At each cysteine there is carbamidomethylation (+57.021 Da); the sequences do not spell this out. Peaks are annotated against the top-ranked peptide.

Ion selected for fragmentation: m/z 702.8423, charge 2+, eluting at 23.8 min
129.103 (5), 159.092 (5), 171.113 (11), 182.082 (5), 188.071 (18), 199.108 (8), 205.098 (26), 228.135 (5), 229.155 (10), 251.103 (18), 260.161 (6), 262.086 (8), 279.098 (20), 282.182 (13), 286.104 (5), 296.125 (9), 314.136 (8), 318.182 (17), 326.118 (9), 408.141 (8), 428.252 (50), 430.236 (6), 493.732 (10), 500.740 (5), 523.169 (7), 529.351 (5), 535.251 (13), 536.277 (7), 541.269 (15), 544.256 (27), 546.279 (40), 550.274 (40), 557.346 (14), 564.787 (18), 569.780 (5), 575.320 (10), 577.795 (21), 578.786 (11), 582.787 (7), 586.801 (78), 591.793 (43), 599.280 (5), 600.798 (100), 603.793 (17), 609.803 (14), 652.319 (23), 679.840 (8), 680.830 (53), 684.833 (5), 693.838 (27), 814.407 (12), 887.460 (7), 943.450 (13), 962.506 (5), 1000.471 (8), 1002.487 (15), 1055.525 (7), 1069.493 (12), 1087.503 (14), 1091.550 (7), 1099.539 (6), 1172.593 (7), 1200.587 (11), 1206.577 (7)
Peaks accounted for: 205.098 y1, 318.182 y2, 962.506 y8, 1091.550 y9, 546.279 y9 2+, 1206.577 y10, 603.793 y10 2+, 652.319 y11 2+, 199.108 b2, 314.136 b3, 599.280 b5, 814.407 b7, 943.450 b8, 1000.471 b9, 500.740 b9 2+, 1087.503 b10, 544.256 b10 2+, 1200.587 b11, 600.798 b11 2+, 296.125 b3-H2O, 1069.493 b10-H2O, 535.251 b10-H2O 2+, 591.793 b11-H2O 2+, 171.113 a2, 1172.593 a11, 693.838 prec-H2O 2+, 159.092 imm. W
Likeliest peptide: TPDERSKEGSIW, confident
Cleavages seen: 10 of 11 | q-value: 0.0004 | From protein: Vesicular integral-membrane protein VIP36 (LMAN2, Q12907) | Organism: Homo sapiens | Order not shown by the fragments: S6-K7

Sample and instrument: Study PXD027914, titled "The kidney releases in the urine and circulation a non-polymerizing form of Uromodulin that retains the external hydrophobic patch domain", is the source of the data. In terms of species, the sample is from Homo sapiens. The sample: method: Orbitrap Fusion Lumos, chymotrypsin digest, EThcD. The enzyme used for digestion was chymotrypsin. For these spectra the fragmentation method was HCD.